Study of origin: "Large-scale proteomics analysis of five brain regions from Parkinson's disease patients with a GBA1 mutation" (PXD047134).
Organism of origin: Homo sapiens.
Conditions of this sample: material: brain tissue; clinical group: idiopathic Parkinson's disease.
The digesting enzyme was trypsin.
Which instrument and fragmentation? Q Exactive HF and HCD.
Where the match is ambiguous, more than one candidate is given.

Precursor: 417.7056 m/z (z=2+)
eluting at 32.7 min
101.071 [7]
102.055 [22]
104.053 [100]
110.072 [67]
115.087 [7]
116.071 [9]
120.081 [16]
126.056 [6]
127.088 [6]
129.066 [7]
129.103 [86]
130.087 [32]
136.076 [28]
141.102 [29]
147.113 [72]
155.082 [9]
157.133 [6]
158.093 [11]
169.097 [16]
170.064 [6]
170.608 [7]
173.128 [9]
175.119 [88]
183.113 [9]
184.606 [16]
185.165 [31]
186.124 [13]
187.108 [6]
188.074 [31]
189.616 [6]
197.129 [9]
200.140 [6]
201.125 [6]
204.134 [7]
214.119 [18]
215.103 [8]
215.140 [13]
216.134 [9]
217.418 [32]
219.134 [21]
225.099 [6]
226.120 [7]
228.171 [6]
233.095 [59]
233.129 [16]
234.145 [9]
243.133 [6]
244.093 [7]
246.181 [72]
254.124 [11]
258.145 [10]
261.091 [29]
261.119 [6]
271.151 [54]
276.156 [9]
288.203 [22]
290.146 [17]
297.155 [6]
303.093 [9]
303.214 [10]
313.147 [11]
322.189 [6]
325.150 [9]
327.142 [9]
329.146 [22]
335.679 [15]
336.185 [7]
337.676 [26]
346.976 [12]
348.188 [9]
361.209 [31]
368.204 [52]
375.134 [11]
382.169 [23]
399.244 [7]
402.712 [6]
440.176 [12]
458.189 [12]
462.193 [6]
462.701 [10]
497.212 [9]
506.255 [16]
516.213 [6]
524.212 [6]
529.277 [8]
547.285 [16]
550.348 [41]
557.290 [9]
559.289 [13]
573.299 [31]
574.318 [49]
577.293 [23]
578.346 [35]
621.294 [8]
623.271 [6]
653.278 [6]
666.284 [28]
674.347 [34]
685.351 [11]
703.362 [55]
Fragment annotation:
E immonium: 102.06
M immonium: 104.05
y1-H2O: 129.10
y1-NH3: 130.09
y1: 147.11
y2-H2O: 228.17
a2: 233.10
y2: 246.18
b2: 261.09
int NVD: 329.15
y3: 361.21
b3: 375.13
int ENVD: 458.19
y5-NH3: 557.29
y5: 574.32
y6-H2O: 685.35
y6: 703.36
Suggested sequence: MENVDVK
Reliability: high
PTMs: none
Formula: C34H59N9O13S
Calculated mass: 833.3953 Da
Error: +1.6 ppm
Protein match: Caytaxin (ATCAY, Q86WG3)
Taxon: Homo sapiens
Stretches of unproven order: none
Probably co-isolated: NRPPLPAGTNSK [z=3] - y2 234.15, b2 271.15, y3 348.19, b3 368.20, y5 506.26, y6 577.29, b5 578.35, y7 674.35